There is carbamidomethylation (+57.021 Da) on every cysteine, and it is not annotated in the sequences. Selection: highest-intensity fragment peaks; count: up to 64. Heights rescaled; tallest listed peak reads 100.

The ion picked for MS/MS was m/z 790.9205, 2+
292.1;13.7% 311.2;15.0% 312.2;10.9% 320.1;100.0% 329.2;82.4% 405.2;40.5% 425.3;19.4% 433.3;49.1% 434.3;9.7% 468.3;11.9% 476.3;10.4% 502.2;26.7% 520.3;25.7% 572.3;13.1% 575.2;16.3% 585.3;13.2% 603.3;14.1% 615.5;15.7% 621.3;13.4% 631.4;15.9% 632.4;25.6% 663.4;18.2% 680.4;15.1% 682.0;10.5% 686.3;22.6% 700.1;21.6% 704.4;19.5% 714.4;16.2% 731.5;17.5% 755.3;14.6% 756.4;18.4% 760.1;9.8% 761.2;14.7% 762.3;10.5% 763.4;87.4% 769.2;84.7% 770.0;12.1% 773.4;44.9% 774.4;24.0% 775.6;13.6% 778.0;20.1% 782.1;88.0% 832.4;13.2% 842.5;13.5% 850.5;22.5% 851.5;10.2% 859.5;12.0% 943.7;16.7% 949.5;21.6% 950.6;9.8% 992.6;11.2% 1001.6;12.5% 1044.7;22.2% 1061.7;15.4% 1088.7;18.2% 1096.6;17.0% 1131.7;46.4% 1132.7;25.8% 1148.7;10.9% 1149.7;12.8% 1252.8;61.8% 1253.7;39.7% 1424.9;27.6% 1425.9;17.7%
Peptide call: (pyro)-QAHLSTTQVFRPGR (0.99)
Elemental formula: C69H109N23O20; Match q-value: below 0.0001; Measured neutral mass: 1579.826 Da; Residues the ladder does not order: Q1-A2, P12-R14
Assignments: 320.1 [b3]; 782.1 [parent-H2O^2]; 329.2 [y3]; 1252.8 [b11]; 433.3 [b4]; 1131.7 [y10-NH3]; 405.2 [a4]; 1253.7 [b11 isotope]; 502.2 [b5-H2O]; 1132.7 [y10-NH3 isotope]; 520.3 [b5]; 632.4 [y5]; 850.5 [b8]; 700.1 [y12^2]; 949.5 [b9]; 731.5 [y6]; 1096.6 [b10]; 714.4 [y6-NH3]; 631.4 [y11^2]; 1061.7 [y9]; 311.2 [y3-H2O]; 603.3 [b6-H2O]; 292.1 [a3]; 842.5 [y7-NH3]; 621.3 [b6]; 832.4 [b8-H2O]; 859.5 [y7]; 468.3 [y4-NH3]; 1148.7 [y10]; 851.5 [b8 isotope]; 950.6 [b9 isotope]; 434.3 [b4 isotope]

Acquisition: The sample was prepared from Cutibacterium granulosum DSM 20700. Cleaved with trypsin. Note that the data were acquired on Orbitrap Fusion Lumos with CID fragmentation. Fragments were measured at unit resolution, so match them within 0.5 m/z.